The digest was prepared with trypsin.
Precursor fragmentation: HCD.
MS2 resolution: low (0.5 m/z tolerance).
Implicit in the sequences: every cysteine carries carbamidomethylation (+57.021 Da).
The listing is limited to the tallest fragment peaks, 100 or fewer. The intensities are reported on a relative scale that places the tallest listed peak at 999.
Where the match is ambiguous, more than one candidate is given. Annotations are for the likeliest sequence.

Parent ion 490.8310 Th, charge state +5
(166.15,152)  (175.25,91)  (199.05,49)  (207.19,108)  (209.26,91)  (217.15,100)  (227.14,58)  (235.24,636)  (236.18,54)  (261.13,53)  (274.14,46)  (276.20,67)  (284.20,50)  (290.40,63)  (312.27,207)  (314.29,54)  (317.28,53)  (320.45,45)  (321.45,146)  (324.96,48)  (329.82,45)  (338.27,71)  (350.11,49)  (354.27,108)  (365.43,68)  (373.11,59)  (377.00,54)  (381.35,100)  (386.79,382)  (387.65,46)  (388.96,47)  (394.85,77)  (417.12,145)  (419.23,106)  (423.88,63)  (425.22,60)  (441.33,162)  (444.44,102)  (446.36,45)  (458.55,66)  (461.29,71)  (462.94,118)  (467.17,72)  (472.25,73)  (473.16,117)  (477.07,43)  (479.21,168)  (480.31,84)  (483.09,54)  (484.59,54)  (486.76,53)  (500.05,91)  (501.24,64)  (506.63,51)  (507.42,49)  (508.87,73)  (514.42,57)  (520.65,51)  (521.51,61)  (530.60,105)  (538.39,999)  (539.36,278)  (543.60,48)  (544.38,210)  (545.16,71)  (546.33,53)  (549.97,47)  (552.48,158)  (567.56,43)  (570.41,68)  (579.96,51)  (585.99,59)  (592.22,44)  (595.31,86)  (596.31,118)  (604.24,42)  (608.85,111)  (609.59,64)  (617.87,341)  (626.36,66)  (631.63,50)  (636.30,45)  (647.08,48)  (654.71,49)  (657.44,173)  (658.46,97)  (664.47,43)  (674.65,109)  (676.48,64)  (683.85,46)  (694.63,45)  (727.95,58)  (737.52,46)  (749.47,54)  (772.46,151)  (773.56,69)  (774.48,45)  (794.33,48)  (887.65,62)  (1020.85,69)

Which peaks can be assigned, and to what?
175.25 y1 +R; 312.27 y2 +H; 441.33 y3 +E; 538.39 y4 +P; 772.46 y6 +PH; 386.79 y6²⁺; 552.48 y9²⁺ +SED; 467.17 b4; 595.31 b5 +Q; 544.38 b9²⁺; 617.87 b10²⁺ +M[+15.9949]; 674.65 b11²⁺ +L; 479.21 b12³⁺ +S; 657.44 y5-H2O; 608.85 y10²⁺ or b10-H2O²⁺; 539.36 y4 M+1; 658.46 y5-H2O M+1; 773.56 y6 M+1

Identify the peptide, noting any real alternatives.
LSHEQVHQQM[+15.9949]LSEDPHPEHR (0.99)

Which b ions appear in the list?
b4, b5, b9, b10, b11 and b12.

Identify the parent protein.
DUF2171 domain-containing protein (DR_1348, Q9RUN6), residues 60 to 79.

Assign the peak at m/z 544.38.
For m/z 544.38, the assignment is b9²⁺: the first 9 residues (LSHEQVHQQ), charge 2+.